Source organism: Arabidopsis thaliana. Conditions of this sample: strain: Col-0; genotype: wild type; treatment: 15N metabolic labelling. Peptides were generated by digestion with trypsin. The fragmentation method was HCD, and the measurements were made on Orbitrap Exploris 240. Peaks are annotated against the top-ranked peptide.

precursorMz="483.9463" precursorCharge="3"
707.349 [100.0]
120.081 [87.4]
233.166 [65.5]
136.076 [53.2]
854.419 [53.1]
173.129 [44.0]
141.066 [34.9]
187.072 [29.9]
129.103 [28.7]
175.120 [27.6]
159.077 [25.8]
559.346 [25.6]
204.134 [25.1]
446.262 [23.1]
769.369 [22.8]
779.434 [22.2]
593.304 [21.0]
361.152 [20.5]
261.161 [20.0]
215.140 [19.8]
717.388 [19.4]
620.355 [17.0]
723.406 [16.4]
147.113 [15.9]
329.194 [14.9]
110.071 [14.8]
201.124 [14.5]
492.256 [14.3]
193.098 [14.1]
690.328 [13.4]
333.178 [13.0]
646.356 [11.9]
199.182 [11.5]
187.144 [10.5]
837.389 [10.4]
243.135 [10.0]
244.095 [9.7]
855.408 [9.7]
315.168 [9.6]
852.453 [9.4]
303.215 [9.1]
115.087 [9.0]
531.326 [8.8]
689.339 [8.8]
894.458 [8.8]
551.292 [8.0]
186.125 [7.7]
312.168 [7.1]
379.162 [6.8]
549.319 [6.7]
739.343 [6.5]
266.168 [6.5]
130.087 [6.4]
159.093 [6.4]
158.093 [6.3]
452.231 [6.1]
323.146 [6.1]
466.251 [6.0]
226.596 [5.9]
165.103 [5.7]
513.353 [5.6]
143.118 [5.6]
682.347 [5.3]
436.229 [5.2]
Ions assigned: 175.12 y1, 717.39 y6, 620.36 b6, 110.07 H immonium, 646.36 y5, 315.17 y5-NH3²⁺, 303.22 y2, 531.33 y4, 549.32 b5, 266.17 y4²⁺, 158.09 a2, 323.15 b3, 436.23 b4
Assignment: NAHLIAIADVEKR
Conf.: 0.90
Mods: none
Chemical formula: C63H108N20O19
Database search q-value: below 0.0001
Measured neutral mass: 1448.817 Da
Order not shown by the fragments: N1-H3, V10-E11
Likely interfering peptide: IFNTYGPR/2 at m/z 484.25, with 261.16 b2, 329.19 y3, 492.26 y4, 593.30 y5, 707.35 y6, 854.42 y7